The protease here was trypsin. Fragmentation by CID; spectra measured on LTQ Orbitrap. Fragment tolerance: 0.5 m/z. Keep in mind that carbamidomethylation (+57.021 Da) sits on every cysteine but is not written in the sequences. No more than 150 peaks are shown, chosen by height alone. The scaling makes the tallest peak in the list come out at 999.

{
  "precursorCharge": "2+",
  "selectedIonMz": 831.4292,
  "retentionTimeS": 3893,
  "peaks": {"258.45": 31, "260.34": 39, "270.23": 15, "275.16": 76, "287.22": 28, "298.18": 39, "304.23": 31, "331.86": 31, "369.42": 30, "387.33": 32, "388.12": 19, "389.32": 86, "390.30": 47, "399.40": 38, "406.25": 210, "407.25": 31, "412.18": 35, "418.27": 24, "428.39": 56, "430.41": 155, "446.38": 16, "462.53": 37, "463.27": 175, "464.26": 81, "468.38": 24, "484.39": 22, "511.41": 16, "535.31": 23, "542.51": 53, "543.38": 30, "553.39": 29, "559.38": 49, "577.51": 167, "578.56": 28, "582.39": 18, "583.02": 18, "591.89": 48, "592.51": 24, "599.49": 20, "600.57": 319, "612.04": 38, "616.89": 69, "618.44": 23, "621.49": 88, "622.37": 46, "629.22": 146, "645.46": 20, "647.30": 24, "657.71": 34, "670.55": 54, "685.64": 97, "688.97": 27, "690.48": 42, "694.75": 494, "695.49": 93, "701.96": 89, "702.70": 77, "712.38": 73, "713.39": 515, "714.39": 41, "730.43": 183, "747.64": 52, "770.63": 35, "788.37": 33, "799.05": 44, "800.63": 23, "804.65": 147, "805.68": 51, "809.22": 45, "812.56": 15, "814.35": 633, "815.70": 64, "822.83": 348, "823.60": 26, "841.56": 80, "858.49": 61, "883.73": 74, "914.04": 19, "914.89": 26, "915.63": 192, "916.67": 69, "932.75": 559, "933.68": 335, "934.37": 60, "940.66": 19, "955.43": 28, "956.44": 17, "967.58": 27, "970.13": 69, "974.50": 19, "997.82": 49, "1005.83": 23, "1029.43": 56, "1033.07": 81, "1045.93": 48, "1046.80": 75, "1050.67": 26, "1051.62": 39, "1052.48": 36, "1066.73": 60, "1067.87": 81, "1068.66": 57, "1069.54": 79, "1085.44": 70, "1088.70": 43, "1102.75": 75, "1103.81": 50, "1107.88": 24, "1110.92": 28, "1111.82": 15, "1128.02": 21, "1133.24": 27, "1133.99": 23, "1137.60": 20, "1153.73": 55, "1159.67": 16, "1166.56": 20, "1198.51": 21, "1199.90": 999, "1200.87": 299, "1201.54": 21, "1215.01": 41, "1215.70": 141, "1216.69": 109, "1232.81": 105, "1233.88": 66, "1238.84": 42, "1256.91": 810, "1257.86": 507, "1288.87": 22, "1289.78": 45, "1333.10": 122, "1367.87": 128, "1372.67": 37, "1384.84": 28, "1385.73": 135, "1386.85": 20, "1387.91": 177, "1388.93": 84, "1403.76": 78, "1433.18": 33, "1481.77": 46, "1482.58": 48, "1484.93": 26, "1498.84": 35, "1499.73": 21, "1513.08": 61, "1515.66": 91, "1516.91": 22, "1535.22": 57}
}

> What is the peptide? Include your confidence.
#1 CNMGPGIQNLFGLLK - near certain, 99%

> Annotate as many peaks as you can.
y2 260.34 | y4 430.41 | y5 577.51 | y6 690.48 | y7 804.65 | y8 932.75 | y10 1102.75 | y11 1199.90 | y11++ 600.57 | y12 1256.91 | y12++ 629.22 | y13 1387.91 | y13++ 694.75 | b2 275.16 | b3 406.25 | b4 463.27 | b7 730.43 | b8 858.49 | b11 1232.81 | b12 1289.78 | y8-NH3 915.63 | y14-NH3 1484.93 | b3-NH3 389.32 | b7-H2O 712.38 | b7-NH3 713.39 | b11-NH3 1215.70 | b13-H2O 1384.84 | b13-NH3 1385.73 | b14-NH3 1498.84 | precursor-H2O++ 822.83 | b3 iso1 407.25 | y5 iso1 578.56 | b7-NH3 iso1 714.39 | y7 iso1 805.68 | y8-NH3 iso1 916.67 | y8 iso1 933.68 | y10 iso1 1103.81 | y11 iso1 1200.87 | b11-NH3 iso1 1216.69 | b11 iso1 1233.88 | y12 iso1 1257.86 | b13-NH3 iso1 1386.85 | y13 iso1 1388.93 | b14-NH3 iso1 1499.73

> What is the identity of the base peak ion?
The peak at m/z 1199.90 is y11: the last 11 residues (PGIQNLFGLLK), charge 1+.

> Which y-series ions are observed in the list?
y2, y4, y5, y6, y7, y8, y10, y11, y12 and y13.

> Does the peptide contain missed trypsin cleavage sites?
Missed cleavages: none.